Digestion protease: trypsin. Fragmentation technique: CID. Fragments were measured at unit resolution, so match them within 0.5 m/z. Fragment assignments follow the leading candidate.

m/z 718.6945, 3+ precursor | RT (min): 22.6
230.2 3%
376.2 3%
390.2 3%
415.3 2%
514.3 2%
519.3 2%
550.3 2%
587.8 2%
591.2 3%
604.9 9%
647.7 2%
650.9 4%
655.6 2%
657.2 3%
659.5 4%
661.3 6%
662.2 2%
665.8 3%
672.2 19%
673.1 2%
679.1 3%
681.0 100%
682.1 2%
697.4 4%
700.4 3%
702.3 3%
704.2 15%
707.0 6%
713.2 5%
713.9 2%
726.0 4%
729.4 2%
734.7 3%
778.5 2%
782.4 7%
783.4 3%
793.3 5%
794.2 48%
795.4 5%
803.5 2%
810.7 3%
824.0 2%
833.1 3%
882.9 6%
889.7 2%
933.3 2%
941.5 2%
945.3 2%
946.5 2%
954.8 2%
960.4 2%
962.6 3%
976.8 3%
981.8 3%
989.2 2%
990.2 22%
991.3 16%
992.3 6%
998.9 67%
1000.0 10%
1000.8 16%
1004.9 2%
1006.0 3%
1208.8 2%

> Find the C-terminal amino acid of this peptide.
Arginine (R).

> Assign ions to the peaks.
376.2 y(3); 390.2 b(1); 550.3 b(2); 591.2 y(5); 604.9 b(6)^2; 672.2 y(10)-H2O^2 or y(10)-NH3^2; 679.1 b(3); 681.0 y(10)^2; 704.2 y(6); 726.0 b(8)^2; 782.4 b(9)^2; 794.2 b(4); 795.4 b(4)+i; 882.9 y(13)^2; 946.5 y(8); 990.2 b(13)^2

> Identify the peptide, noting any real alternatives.
1. [+229.1629]-C[+57.0215]C[+57.0215]EDGK[+229.1629]LELTNSNR (near certain, 99%)

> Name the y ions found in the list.
y3, y5, y6, y8, y10 and y13.

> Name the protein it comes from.
Protein 4.2 (Epb42, P49222, Mus musculus), residues 398 to 411.

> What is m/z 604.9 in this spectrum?
m/z 604.9, ion b(6)^2, the first 6 residues (CCEDGK), charge 2+.